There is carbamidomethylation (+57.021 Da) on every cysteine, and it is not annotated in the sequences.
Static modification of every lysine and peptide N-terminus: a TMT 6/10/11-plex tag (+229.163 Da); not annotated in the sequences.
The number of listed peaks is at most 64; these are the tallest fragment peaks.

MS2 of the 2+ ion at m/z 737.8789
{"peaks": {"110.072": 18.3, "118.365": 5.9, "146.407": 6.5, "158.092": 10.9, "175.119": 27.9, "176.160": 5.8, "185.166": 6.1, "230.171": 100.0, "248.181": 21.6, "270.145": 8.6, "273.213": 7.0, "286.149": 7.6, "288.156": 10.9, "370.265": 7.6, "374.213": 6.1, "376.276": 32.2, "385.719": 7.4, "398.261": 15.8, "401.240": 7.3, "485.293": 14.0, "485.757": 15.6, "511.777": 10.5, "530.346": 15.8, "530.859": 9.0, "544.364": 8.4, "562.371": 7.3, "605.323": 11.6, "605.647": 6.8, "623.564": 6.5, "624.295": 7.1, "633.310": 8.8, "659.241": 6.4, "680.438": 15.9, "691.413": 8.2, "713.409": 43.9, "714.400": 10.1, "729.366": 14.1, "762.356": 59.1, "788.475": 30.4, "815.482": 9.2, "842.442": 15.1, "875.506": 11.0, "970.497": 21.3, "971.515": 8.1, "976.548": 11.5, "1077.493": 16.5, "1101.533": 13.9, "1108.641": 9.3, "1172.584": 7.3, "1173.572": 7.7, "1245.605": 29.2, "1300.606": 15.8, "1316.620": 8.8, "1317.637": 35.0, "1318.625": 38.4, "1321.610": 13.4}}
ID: PASLDEGAMAGAR
Confidence: almost certain, 99%
Modifications: only the fixed ones
Formula: C58[13C]4H104N17[15N]O21S
Mass error: -1.1 ppm
Cleavages seen: 8 of 12
Protein's organism: Mus musculus
Order not shown by the fragments: P1-A2, L4-D5, G7-A8, G11-A12
What each peak is: {"175.119": "y1", "374.213": "y4", "633.310": "y7", "762.356": "y8", "1077.493": "y11", "398.261": "b2", "485.293": "b3", "713.409": "b5", "842.442": "b6", "970.497": "b8", "1101.533": "b9", "1172.584": "b10", "158.092": "y1-NH3", "286.149": "y3-NH3", "370.265": "a2", "729.366": "parent-NH3++", "230.171": "tag ion"}

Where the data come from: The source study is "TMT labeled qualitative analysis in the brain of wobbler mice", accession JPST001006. The sample was sourced from Mus musculus. Brain proteins digested, TMT-labelled, pooled, high-pH reversed-phase fractionated; LC-MS/MS on Q Exactive. The sample: material: brain; tmt mix: wobbler and wild type; fraction: 5. Enzyme used for proteolysis: trypsin. The data come from Q Exactive.